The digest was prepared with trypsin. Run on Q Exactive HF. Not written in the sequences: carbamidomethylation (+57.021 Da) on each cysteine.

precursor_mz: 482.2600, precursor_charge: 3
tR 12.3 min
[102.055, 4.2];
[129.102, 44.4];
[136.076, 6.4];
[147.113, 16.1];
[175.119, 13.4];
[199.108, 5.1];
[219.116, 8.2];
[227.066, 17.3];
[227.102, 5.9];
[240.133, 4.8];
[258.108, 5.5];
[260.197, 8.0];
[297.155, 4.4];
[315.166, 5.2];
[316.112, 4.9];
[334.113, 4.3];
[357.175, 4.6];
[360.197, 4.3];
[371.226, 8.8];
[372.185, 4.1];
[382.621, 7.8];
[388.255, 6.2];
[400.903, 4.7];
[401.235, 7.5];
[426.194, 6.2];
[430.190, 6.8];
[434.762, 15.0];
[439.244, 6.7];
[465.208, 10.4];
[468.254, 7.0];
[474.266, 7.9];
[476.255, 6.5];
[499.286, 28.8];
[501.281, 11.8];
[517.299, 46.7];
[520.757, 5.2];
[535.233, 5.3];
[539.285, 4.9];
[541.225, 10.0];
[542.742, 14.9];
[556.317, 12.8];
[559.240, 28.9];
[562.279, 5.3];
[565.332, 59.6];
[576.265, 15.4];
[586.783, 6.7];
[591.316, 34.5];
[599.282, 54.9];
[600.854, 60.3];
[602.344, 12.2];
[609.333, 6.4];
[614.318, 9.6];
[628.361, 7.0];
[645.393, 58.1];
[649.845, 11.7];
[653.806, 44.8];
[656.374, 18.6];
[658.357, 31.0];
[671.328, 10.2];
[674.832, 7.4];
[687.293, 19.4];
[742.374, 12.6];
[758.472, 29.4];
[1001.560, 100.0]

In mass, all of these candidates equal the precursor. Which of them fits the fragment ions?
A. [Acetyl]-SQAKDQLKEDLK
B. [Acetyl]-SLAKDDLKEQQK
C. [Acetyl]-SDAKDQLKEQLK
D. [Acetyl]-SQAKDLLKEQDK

The answer is C.

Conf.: 0.99
Assignments:
102.055: a1
129.102: y1-H2O
147.113: y1
227.066: b2-H2O
258.108: internal EQ
260.197: y2
315.166: internal DAK
316.112: b3
357.175: internal DQL
371.226: y3-NH3
372.185: internal KDQ
388.255: y3
400.903: y10+++
426.194: b4-H2O
430.190: internal DAKD
434.762: y7-H2O++
439.244: y11+++
476.255: precursor-H2O+++
499.286: y4-H2O
501.281: y8++
517.299: y4
520.757: b9-NH3++
541.225: b5-H2O
556.317: y9-H2O++
559.240: b5
565.332: y9++
600.854: y10++
628.361: y5-NH3
645.393: y5
649.845: b11++
658.357: y11++
687.293: b6
758.472: y6
1001.560: y8